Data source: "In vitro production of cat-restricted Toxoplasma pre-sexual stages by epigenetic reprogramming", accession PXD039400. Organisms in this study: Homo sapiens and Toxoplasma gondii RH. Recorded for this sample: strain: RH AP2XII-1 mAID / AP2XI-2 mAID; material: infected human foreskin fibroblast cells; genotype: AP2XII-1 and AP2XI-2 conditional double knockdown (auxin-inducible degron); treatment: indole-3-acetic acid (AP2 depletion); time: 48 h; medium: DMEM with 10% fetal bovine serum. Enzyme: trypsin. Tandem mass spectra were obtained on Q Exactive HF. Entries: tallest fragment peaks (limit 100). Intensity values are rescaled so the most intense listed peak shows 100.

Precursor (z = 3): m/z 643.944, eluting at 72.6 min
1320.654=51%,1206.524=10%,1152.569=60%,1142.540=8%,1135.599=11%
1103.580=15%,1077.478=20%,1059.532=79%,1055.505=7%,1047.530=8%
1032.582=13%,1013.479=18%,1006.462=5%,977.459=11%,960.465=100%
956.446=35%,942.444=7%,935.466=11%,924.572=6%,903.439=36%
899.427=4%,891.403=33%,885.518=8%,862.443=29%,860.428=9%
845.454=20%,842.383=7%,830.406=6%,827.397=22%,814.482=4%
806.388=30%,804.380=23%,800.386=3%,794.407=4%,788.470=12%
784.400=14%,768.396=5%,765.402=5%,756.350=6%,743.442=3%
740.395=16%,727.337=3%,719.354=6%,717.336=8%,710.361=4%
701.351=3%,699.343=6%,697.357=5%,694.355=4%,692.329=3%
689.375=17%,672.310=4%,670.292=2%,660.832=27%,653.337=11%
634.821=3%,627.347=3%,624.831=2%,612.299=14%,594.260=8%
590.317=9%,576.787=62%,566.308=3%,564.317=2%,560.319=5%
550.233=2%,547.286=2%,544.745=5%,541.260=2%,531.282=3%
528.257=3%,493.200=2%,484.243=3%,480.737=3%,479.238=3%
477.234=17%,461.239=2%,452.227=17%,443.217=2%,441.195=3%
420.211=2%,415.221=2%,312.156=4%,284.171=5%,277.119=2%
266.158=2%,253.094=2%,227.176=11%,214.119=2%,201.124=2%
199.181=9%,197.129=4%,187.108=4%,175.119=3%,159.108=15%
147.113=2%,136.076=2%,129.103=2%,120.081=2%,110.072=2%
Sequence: IC(+57.02)SSFEEWSSSAQM(+15.99)HK
Est. probability: 90%
Competing matches: none found
Modifications: carbamidomethylation on C2 and oxidation on M14
Formula: C81H120N22O29S2
Species: Toxoplasma gondii
Observed mass: 1928.810 Da
Ions assigned:
ion	m/z
imm(H)	110.072
imm(F)	120.081
y1-H2O	129.103
y1	147.113
y2	284.171
y4-H2O	541.260
y5-CH4SO	566.308
y6-CH4SO	653.337
y6	717.336
y8	891.403
y9-CH4SO	1013.479
y9	1077.478
y10	1206.524
Likely co-fragmented peptide: SVIDPVPAPVGDSHVDGAAK, 3+, precursor 644.34. Ions: b2 187.108, b4 415.221, y5 461.239, y8 784.400, y9 899.427, y10 956.446, b11 1032.582, y12 1152.569, y14 1320.654